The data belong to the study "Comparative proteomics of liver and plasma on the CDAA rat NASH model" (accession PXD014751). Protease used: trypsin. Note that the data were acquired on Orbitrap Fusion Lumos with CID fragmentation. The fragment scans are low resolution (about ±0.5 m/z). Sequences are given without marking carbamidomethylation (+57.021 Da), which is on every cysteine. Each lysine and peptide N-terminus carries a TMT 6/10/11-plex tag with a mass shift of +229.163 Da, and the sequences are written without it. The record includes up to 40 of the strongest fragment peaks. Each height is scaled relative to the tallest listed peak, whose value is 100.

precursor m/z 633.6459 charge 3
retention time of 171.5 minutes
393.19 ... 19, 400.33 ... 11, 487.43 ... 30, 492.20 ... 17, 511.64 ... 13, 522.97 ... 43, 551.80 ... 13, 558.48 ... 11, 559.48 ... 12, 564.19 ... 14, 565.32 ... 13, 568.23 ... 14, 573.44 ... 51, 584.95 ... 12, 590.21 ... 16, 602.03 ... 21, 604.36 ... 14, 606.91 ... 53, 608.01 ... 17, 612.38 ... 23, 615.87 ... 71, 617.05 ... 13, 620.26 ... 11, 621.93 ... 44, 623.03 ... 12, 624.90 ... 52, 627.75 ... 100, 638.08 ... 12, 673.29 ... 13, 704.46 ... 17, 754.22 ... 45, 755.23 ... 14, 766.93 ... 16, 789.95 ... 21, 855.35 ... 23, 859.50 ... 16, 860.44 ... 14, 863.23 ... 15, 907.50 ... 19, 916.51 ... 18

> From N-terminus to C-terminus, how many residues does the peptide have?
The peptide has 15 residues.

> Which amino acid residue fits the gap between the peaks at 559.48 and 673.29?
Measured gap 113.81 versus residue mass 114.04: a match to asparagine (N).

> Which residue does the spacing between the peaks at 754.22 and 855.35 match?
Taking the difference yields 101.13, in agreement with threonine (T), residue mass 101.05.

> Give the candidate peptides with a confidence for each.
1) SIENWGGATFDVAM[Oxidation]R, probability 99%

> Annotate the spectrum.
| m/z | ion |
|---|---|
| 627.75 | parent-H2O^3 |
| 573.44 | b_9^2 |
| 754.22 | y_6 |
| 522.97 | b_8^2 |
| 487.43 | b_7^2 |
| 855.35 | y_7 |
| 393.19 | y_3 |
| 916.51 | b_6 |
| 492.20 | y_4 or y_9^2 |
| 704.46 | b_11^2 |
| 590.21 | y_5-NH3 |
| 859.50 | b_5 |
| 863.23 | b_14^2 |
| 755.23 | y_6 isotope |
| 673.29 | b_4 |
| 559.48 | b_3 |

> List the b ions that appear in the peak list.
b3, b4, b5, b6, b7, b8, b9, b11 and b14.

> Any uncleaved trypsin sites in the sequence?
None.

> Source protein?
Pyruvate carboxylase, mitochondrial (Pc, P52873), residues 603 to 617.

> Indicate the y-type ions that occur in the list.
y3, y6 and y7.